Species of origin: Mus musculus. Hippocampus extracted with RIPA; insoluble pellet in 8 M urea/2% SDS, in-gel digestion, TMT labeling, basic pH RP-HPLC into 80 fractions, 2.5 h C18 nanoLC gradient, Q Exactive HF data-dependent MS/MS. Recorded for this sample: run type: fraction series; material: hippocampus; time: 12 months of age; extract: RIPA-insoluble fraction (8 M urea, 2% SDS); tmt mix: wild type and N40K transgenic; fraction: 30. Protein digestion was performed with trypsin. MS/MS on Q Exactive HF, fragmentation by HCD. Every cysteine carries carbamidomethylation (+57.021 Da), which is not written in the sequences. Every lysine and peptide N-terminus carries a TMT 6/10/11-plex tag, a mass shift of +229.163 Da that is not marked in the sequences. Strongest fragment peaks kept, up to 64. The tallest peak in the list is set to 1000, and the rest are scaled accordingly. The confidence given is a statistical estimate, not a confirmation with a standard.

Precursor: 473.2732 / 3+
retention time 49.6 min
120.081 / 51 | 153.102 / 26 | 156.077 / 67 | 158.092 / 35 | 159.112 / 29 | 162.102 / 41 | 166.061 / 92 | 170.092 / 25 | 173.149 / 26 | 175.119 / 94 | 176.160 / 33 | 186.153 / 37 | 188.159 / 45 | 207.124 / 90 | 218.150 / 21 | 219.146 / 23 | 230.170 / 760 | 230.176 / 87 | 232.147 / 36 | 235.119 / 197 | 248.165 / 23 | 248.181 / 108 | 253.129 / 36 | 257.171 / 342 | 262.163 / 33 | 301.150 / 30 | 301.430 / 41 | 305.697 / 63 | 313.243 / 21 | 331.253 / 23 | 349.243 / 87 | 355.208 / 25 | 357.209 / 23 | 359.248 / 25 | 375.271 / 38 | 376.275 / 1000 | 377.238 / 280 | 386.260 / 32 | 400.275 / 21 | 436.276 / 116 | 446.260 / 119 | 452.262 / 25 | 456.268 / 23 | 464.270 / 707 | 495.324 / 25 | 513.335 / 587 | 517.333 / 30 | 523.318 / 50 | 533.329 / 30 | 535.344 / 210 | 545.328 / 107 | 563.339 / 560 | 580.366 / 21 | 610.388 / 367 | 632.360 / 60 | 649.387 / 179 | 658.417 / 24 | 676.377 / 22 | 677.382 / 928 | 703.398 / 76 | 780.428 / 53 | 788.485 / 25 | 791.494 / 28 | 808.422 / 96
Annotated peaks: 376.275 (y1); 513.335 (y2); 257.171 (y2++); 610.388 (y3); 305.697 (y3++); 377.238 (b1); 464.270 (b2); 563.339 (b3); 677.382 (b4); 808.422 (b5); 359.248 (y1-NH3); 495.324 (y2-H2O); 446.260 (b2-H2O); 545.328 (b3-H2O); 349.243 (a1); 436.276 (a2); 535.344 (a3); 649.387 (a4); 780.428 (a5); 207.124 (internal PH-CO); 235.119 (internal PH); 301.150 (internal SVN); 120.081 (imm(F)); 230.170 (whole tag)
Peptide call: FSVNMPHK (firm, 99%)
Modifications: only the fixed ones
Elemental formula: C59[13C]8H106N14[15N]2O15S
Theoretical neutral mass: 1416.7953 Da
Error: +1.7 ppm
Organism: Mus musculus
Neutral mass: 1416.798 Da
Order not shown by the fragments: none